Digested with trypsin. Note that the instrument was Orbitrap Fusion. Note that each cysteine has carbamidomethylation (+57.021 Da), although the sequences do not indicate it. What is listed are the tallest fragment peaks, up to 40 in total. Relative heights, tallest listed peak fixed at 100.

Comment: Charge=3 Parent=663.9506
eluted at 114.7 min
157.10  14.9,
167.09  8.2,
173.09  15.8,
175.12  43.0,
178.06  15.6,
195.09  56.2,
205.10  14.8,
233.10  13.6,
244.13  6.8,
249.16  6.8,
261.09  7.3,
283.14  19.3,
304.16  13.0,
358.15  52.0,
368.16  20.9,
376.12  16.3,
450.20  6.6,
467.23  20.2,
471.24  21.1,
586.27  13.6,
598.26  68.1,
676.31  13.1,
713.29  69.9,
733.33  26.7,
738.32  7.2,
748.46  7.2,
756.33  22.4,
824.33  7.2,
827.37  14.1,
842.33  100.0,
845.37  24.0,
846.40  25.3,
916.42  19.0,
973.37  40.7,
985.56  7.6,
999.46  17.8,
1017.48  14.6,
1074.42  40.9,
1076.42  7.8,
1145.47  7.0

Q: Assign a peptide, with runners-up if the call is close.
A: GHYLN[+0.9840]STAATMEDMYER [0.98]

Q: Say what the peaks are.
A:
a2 167.09
internal-TA 173.09
y1 175.12
b2 195.09
internal-TM-CO 205.10
internal-TM 233.10
internal-TAA 244.13
internal-ME 261.09
y2 304.16
b3 358.15
internal-MED 376.12
y3-NH3 450.20
y3 467.23
b4 471.24
b5 586.27
y4 598.26
y5 713.29
b7-H2O 756.33
y6-H2O 824.33
b8-H2O 827.37
y6 842.33
b8 845.37
b9 916.42
y7 973.37
b10-H2O 999.46
y8 1074.42
y9 1145.47

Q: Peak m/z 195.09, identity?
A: The peak at m/z 195.09 belongs to b2, i.e. the first 2 residues (GH), charge 1+.

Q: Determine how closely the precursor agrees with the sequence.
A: The error is +2.8 ppm, given a calculated m/z of 663.9488.

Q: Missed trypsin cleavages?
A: The peptide contains none.